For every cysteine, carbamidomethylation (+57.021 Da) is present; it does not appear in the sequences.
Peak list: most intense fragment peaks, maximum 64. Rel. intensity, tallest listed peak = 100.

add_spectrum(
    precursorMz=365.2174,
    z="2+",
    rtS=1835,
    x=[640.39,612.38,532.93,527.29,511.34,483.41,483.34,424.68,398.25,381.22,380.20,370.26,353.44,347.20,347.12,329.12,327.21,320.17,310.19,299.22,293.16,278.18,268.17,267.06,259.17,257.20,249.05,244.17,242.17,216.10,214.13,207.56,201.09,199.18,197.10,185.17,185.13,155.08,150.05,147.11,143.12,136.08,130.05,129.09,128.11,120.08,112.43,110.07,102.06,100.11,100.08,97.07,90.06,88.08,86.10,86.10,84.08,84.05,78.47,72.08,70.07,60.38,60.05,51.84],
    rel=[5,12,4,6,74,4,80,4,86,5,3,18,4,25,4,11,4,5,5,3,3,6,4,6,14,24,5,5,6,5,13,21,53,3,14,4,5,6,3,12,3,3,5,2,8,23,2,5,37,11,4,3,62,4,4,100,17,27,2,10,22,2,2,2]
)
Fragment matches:
y1 +A 90.06
b2 +GR 214.13
b3 +L 327.21
b4 +A 398.25
b5 +L 511.34
b6 +E 640.39
y2-H2O 201.09
b2-NH3 197.10
b3-NH3 310.19
b4-NH3 381.22
a3 299.22
a4 370.26
a5 483.34
a6 612.38
int(LA) 185.13
immonium E-H2O 84.05
immonium L/I 86.10
immonium E 102.06
Candidate: GRLALEA
Certainty: 95%
Formula: C31H56N10O10; Explained intensity: 65%; Cleavages seen: 5 of 6; From protein: Large ribosomal subunit protein eL32 (RPL32, P38061); Organism: Saccharomyces cerevisiae; Neutral mass: 728.420 Da

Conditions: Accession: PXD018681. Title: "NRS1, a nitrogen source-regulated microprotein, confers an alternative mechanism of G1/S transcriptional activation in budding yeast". The sample under study is from Saccharomyces cerevisiae. Sample conditions: strain: S288C (BY4741); material: cells; extract: anti-MYC immunoprecipitate. The sample was digested using trypsin. Spectra were acquired on Q Exactive HF.